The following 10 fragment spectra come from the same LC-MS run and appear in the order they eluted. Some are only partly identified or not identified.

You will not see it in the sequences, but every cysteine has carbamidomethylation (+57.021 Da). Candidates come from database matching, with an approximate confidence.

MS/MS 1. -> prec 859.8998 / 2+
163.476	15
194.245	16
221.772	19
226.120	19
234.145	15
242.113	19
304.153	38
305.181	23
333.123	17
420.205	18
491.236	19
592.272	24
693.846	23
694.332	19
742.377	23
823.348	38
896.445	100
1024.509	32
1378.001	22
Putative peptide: TCAPQHGAPGPGPADASK [good]
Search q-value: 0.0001
Termini: one end was not made by the enzyme
Annotation: y2 234.145; y3 305.181; y4 420.205; y5 491.236; y8 742.377; y10 896.445; y12 1024.509; y15^2 693.846; b3 333.123; b8 823.348; PQ internal 226.120

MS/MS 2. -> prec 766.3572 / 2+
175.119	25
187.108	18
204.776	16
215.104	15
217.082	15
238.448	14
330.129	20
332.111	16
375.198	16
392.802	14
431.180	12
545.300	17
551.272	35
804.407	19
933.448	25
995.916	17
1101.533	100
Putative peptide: VDDTPAEQMK(+42.01)AER [firm]
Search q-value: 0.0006
Termini: one end was not made by the enzyme
Annotation: y1 175.119; y3 375.198; y4 545.300; y6 804.407; y7 933.448; y9 1101.533; y9^2 551.272; b2 215.104; b3 330.129; b4 431.180; a2 187.108; DT internal 217.082; DDT internal 332.111

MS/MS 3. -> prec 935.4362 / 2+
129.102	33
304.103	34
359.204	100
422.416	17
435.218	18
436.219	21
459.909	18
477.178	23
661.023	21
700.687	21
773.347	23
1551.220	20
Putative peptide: SGKYDLDFK(+42.01)SPDDPSR selected as M+1 [tentative] or SGK(+42.01)YDLDFKSPDDPSR selected as M+1 [speculative]
Annotation under the best match: y3 359.204; y7 773.347; b4 436.219

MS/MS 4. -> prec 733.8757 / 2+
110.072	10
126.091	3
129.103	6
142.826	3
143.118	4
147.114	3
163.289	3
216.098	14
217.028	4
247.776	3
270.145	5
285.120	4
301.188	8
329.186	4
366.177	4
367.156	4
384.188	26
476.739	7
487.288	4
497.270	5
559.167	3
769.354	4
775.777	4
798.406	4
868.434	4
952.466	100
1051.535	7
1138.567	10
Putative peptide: TGGISVPGPMGPSGPR [good]
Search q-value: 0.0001
Termini: one end was not made by the enzyme
Annotation: y8 798.406; y10 952.466; y10^2 476.739; b3 216.098; b4 329.186; b12 1051.535; b13 1138.567; b6-H2O 497.270; a4 301.188

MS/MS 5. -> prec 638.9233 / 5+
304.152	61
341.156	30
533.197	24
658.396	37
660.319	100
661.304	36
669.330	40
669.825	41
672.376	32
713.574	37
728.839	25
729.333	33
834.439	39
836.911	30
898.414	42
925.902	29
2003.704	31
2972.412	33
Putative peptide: ALSDHHIYLEGTLLK(+42.01)PNM(+15.99)VTPGHACTQK selected as M+1 [tentative]
Annotation: y5^2 304.152; y8 898.414; y13^2 728.839; b6 661.304; b12^2 669.330; b12-H2O^2 660.319

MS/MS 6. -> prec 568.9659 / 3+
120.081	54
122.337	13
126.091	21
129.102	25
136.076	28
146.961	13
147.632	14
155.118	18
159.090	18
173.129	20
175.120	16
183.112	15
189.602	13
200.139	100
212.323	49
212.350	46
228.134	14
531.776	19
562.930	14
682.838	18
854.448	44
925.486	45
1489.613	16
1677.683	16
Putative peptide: NLLSQSHAYQQFLR [good]
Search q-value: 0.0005
Termini: one end was not made by the enzyme
Annotation: y1 175.120; y6 854.448; y7 925.486; y8^2 531.776; y11^2 682.838; b2 228.134; a2 200.139; Imm-F 120.081; Imm-Y 136.076

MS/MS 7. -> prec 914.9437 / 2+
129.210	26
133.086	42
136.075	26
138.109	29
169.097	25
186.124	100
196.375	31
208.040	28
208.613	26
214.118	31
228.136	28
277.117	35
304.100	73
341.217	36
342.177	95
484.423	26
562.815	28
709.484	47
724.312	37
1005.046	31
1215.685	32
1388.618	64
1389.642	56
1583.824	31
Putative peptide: NVQVFEFQLTSEEMK [fair]
Annotation: y6 724.312; y11 1388.618; b2 214.118; b3 342.177; a2 186.124

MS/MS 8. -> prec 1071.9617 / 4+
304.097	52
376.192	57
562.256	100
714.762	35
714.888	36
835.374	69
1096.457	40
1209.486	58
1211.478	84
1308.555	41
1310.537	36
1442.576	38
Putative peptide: CFDHAAGTSYVVGETWEK(+42.01)PYQGWMMVDCTCLGEGSGR selected as M+1 [tentative]
Annotation: y4 376.192; y6 562.256; y8 835.374; y10 1096.457; y11 1211.478; y12 1310.537; b11 1209.486; b12 1308.555

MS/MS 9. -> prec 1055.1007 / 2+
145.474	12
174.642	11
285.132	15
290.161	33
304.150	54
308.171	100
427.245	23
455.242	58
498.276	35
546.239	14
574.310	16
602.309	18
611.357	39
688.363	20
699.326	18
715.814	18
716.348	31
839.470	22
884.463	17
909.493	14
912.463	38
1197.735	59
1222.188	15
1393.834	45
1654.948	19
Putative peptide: GLHFFNPVPVMK(+42.01)LVEVIK [fair] or GLHFFNPVPVMKLVEVIK(+42.01) [speculative]
Annotation under the best match: y10 1197.735; y12 1393.834; y14 1654.948; b3 308.171; b4 455.242; b5 602.309; b6 716.348; b8 912.463; b3-H2O 290.161; b6-NH3 699.326; a4 427.245; a5 574.310; HF internal 285.132; PVMK(+42.01) internal 498.276; PVMK(+42.01)L internal 611.357

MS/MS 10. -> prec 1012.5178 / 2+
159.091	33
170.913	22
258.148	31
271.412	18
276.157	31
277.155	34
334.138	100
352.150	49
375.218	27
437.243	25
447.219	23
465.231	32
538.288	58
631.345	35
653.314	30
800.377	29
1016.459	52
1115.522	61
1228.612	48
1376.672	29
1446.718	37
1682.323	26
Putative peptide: STYLLAFIVSEFDYVEK [firm]
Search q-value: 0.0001
Termini: one end was not made by the enzyme
Annotation: y2 276.157; y3 375.218; y4 538.288; y5 653.314; y6 800.377; y8 1016.459; y9 1115.522; y10 1228.612; y12 1446.718; b3 352.150; b4 465.231; y2-H2O 258.148; b3-H2O 334.138; b4-H2O 447.219; b6-H2O 631.345; a4 437.243; YL internal 277.155

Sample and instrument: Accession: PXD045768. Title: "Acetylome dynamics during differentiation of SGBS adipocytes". Taxonomy: Homo sapiens. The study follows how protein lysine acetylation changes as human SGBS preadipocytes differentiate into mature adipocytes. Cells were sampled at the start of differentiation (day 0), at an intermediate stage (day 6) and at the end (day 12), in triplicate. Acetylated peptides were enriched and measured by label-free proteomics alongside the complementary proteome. Experimental condition: strain: SGBS; material: differentiating adipocytes (cells); treatment: adipogenic differentiation; extract: acetyl-lysine immunoaffinity enriched peptides. Digestion enzyme: trypsin. Instrument: Q Exactive HF.